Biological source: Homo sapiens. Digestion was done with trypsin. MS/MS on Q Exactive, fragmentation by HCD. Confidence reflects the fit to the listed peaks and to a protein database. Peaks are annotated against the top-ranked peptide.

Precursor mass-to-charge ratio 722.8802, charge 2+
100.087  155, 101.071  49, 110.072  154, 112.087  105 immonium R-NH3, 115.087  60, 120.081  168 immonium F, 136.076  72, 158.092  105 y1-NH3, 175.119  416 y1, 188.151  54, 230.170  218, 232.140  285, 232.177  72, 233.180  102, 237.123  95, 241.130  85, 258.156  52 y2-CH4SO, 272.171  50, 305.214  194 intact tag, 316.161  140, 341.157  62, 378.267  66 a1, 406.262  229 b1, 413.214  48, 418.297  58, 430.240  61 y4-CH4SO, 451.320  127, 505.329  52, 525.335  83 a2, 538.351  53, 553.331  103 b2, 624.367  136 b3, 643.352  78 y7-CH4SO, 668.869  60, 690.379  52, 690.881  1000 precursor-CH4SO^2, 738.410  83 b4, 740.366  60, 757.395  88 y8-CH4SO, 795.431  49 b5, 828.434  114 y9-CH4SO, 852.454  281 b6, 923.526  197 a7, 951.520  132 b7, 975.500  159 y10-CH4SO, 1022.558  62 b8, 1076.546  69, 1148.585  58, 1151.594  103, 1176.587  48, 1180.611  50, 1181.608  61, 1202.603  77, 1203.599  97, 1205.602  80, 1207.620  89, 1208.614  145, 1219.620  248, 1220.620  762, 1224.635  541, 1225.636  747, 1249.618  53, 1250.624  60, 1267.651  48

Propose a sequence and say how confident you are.
[TMTpro]-TFANGGVATM[Oxidation]R, 99%

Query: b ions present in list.
b1, b2, b3, b4, b5, b6, b7 and b8.

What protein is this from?
Phosphopentomutase (PGM2, Q96G03), residues 548 to 558.